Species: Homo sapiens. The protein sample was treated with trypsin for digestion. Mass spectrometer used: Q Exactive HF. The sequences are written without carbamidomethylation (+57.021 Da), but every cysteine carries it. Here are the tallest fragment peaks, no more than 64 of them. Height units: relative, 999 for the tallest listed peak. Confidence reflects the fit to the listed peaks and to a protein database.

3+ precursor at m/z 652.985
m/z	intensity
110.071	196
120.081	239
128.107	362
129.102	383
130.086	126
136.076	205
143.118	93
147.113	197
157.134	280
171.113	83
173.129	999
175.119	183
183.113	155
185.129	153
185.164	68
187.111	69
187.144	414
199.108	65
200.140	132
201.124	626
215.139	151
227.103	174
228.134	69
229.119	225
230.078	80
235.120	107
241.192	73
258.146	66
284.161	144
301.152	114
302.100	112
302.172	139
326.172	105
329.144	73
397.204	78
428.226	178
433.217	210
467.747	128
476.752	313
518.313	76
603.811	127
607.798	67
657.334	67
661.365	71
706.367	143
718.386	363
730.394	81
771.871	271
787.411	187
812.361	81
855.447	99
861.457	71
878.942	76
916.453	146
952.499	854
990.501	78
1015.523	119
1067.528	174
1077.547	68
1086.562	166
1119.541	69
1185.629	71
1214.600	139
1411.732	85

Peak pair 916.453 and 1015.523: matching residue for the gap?
The step is 99.070; valine (V) has residue mass 99.068 and matches it.

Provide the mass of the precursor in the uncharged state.
1955.933 Da; that is (m/z − 1.00728) times 3.

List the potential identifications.
LDADMPEVAVEGPN[+0.9840]GKWK
Estimated confidence: probable, 95%
Competing matches: none found

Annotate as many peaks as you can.
129.102 = y1-H2O+, 130.086 = y1-NH3+, 147.113 = y1+, 201.124 = a2+, 229.119 = b2+, 301.152 = internal-N[+0.9840]GK, 302.100 = internal-DAD, 326.172 = internal-PEV, 518.313 = y4+, 706.367 = y13++, 730.394 = y6+, 787.411 = y7+, 916.453 = y8+, 1015.523 = y9+, 1086.562 = y10+, 1185.629 = y11+, 1411.732 = y13+

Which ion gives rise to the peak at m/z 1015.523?
The m/z 1015.523 peak is y9+, meaning the last 9 residues (VEGPNGKWK), charge 1+.

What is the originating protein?
Neuroblast differentiation-associated protein AHNAK (AHNAK, Q09666), residues 2353 to 2370.

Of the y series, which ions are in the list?
y1, y4, y6, y7, y8, y9, y10, y11 and y13.

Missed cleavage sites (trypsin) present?
The chain stayed uncut after K16, which makes 1.